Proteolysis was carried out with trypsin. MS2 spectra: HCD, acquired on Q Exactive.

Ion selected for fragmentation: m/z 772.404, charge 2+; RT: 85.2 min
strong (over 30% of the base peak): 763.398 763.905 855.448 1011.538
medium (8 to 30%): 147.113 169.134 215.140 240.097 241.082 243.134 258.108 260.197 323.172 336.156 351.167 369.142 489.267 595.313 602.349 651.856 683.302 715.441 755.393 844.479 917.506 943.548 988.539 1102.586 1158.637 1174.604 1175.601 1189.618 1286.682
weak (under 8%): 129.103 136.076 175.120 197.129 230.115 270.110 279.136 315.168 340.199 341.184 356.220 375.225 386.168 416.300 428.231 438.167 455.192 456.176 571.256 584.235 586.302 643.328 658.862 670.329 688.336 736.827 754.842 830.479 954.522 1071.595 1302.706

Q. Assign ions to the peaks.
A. y1 +K 147.113; y2 +I 260.197; y3 +D 375.225; y4 +N 489.267; y5 +I 602.349; y6 +L 715.441; y7 +E 844.479; y8 +V 943.548; y9 +Q 1071.595; y10 +S 1158.637; b2 +QE 258.108; b3 +Q 386.168; y1-H2O 129.103; b2-H2O 240.097; b2-NH3 241.082; b3-NH3 369.142; b4-H2O 455.192; b4-NH3 456.176; b5-NH3 584.235; b6-NH3 683.302; a2 230.115; prec-H2O^2 763.398; int. SQV 315.168; int. ELI 356.220; prec-H2O^2 13C 763.905

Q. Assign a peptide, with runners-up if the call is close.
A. QEQSQVELINDIK
Certainty: 99%

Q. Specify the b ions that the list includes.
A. b2 and b3.

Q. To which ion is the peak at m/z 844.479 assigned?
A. The identity of the m/z 844.479 peak is y7: the last 7 residues (ELINDIK), charge 1+.

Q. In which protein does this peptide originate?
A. Superkiller protein 3 (SKI3, P17883), residues 120 to 132.

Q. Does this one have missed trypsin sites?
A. Zero.